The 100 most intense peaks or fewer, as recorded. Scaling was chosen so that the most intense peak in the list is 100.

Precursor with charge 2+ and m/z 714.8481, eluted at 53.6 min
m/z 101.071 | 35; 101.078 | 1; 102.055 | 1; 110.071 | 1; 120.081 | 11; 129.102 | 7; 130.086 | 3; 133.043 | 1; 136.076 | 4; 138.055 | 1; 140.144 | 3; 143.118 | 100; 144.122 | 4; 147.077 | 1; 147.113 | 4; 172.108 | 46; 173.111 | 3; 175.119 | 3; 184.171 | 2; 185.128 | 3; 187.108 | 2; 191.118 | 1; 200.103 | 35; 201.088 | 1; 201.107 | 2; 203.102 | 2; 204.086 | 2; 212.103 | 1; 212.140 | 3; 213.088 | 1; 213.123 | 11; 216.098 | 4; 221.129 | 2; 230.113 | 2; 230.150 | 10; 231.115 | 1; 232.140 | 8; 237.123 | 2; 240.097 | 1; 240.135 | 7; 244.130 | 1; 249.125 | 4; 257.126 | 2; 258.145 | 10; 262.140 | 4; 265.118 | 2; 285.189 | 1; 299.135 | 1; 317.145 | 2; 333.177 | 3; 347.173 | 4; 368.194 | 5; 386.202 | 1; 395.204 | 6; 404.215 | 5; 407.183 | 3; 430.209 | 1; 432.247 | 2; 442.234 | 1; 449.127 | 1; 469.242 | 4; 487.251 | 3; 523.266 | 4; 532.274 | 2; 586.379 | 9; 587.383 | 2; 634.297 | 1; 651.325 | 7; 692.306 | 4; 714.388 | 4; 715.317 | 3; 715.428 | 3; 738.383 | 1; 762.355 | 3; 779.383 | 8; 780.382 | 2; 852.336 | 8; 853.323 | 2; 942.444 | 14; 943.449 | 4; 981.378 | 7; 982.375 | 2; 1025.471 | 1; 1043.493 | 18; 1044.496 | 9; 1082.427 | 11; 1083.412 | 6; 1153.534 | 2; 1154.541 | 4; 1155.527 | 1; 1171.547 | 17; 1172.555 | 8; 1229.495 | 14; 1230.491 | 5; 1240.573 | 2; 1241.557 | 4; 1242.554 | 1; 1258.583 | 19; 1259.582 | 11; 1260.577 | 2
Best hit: [+57.0215]-ISQTYQQQYGR
Assignment confidence: 75%
What each peak is: 175.12 -> y1+ | 232.14 -> y2+ | 395.20 -> y3+ | 523.27 -> y4+ | 651.33 -> y5+ | 779.38 -> y6+ | 942.44 -> y7+ | 1043.49 -> y8+ | 1171.55 -> y9+ | 1258.58 -> y10+ | 258.15 -> b2+ | 386.20 -> b3+ | 487.25 -> b4+ | 634.30 -> y5-NH3+ | 762.36 -> y6-NH3+ | 1025.47 -> y8-H2O+ | 1153.53 -> y9-H2O+ | 1240.57 -> y10-H2O+ | 1241.56 -> y10-NH3+ | 240.14 -> b2-H2O+ | 368.19 -> b3-H2O+ | 469.24 -> b4-H2O+ | 143.12 -> a1+ | 230.15 -> a2+ | 212.10 -> QT-H2O internal | 216.10 -> SQ internal | 230.11 -> QT internal | 237.12 -> TY-CO internal | 257.13 -> QQ internal | 265.12 -> TY internal | 299.14 -> SQT-H2O internal | 317.15 -> SQT internal | 101.07 -> imm Q | 136.08 -> imm Y | 144.12 -> a1+ M+1 | 780.38 -> y6+ M+1 | 943.45 -> y7+ M+1 | 1044.50 -> y8+ M+1 | 1172.56 -> y9+ M+1 | 1242.55 -> y10-NH3+ M+1 | 1259.58 -> y10+ M+1 | 1260.58 -> y10+ M+2

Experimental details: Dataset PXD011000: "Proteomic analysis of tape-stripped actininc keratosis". The analysed material came from Homo sapiens. The study evaluates tape stripping of the stratum corneum as a non-invasive way to profile the skin proteome in actinic keratosis. Tape strips from lesional and normal skin of five patients were analysed by label-free LC-MS/MS, each in two technical replicate injections. The sample: material: skin stratum corneum (tape strip); clinical group: normal skin. Digest: trypsin. Acquired on Q Exactive with HCD.